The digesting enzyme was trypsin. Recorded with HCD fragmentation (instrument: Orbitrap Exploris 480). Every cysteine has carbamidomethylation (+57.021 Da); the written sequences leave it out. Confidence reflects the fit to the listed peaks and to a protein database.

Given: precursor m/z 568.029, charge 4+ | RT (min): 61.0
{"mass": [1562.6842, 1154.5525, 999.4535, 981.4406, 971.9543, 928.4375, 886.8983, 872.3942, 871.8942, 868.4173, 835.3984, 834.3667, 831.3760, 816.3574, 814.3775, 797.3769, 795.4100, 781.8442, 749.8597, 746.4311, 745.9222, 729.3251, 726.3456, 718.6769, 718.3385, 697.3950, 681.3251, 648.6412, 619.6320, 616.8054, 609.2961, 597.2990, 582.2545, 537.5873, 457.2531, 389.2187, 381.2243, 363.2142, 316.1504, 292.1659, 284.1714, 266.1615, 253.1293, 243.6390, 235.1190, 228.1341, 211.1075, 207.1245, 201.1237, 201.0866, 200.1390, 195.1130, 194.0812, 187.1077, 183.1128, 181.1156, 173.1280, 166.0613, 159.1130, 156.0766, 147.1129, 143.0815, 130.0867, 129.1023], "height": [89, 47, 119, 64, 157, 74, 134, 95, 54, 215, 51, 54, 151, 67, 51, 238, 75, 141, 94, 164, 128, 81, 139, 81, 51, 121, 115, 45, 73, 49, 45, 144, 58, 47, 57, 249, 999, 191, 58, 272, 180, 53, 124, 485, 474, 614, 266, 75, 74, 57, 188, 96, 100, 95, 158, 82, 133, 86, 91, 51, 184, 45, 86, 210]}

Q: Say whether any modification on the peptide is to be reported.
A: No, nothing to report.

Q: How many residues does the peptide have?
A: Residues: 20.

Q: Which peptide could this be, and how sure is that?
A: VQVSLDEHFSKMAAETDPHK (confident, 99%)

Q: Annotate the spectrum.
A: 129.10 y(1)-H2O, 130.09 y(1)-NH3, 143.08 internal-AA, 147.11 y(1), 159.11 internal-VS-CO, 173.13 internal-SL-CO, 183.11 internal-SL-H2O, 187.11 internal-VS, 200.14 a(2), 201.09 internal-AE, 201.12 internal-SL, 207.12 internal-PH-CO, 211.11 b(2)-NH3, 228.13 b(2), 235.12 internal-PH, 266.16 y(2)-H2O, 284.17 y(2), 316.15 internal-SLD, 363.21 y(3)-H2O, 381.22 y(3), 597.30 y(5), 681.33 y(12)++, 726.35 y(6), 749.86 y(13)++, 797.38 y(7), 814.38 y(14)++, 868.42 y(8), 871.89 y(15)++, 872.39 y(15)++ M+1, 928.44 y(16)++, 971.95 y(17)++, 981.44 y(9)-H2O, 999.45 y(9)

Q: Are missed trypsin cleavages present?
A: Yes, 1: after K11.

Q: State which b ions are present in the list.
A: b2.

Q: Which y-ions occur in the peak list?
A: y1, y2, y3, y5, y6, y7, y8, y9, y12, y13, y14, y15, y16 and y17.